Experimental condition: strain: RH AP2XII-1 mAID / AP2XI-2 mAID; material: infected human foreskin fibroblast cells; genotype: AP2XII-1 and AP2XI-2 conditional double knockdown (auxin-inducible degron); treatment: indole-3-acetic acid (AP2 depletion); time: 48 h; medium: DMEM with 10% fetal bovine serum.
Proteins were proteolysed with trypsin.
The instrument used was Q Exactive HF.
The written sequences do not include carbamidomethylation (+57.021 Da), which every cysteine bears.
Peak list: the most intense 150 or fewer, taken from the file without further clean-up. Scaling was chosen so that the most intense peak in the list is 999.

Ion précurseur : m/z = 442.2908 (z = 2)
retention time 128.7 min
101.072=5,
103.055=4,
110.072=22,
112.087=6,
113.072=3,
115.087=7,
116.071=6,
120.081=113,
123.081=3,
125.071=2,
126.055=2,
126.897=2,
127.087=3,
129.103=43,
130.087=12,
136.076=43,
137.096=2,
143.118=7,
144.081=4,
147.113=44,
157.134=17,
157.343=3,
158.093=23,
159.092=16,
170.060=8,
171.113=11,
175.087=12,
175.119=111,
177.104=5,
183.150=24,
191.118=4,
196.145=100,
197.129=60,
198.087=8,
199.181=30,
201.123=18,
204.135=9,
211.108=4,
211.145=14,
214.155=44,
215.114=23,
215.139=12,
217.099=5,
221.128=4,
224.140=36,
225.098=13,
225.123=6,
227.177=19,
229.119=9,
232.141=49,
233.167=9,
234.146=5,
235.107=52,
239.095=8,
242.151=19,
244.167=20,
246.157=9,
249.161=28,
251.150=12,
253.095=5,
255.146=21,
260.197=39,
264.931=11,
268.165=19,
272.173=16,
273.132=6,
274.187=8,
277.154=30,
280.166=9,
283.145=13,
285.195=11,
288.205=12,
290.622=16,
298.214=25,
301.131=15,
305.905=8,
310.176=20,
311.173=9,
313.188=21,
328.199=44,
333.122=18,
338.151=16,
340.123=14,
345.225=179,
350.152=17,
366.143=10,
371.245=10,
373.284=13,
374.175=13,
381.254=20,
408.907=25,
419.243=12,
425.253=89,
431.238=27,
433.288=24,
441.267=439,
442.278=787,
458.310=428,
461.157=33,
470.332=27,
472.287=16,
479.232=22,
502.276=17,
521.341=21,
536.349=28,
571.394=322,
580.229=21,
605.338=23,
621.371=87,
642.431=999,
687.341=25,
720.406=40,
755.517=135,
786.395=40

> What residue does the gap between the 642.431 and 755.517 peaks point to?
A residue mass of 113.084, that of leucine or isoleucine (L/I), matches the observed gap of 113.086.

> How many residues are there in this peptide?
8 residues.

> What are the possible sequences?
QLALLLGR
Reliability: 99%

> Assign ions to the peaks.
101.072 [a1]; 112.087 [imm. R-NH3]; 143.118 [int LG-CO]; 158.093 [y1-NH3]; 171.113 [int LG]; 175.119 [y1]; 199.181 [int LL-CO]; 214.155 [a2]; 215.114 [y2-NH3]; 224.140 [b2-H2O]; 225.123 [b2-NH3]; 227.177 [int LL]; 232.141 [y2]; 242.151 [b2]; 285.195 [a3]; 298.214 [int LAL]; 313.188 [b3]; 328.199 [y3-NH3]; 345.225 [y3]; 433.288 [precursor-H2O++]; 458.310 [y4]; 521.341 [b5-H2O]; 571.394 [y5]; 642.431 [y6]; 755.517 [y7]

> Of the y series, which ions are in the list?
y1, y2, y3, y4, y5, y6 and y7.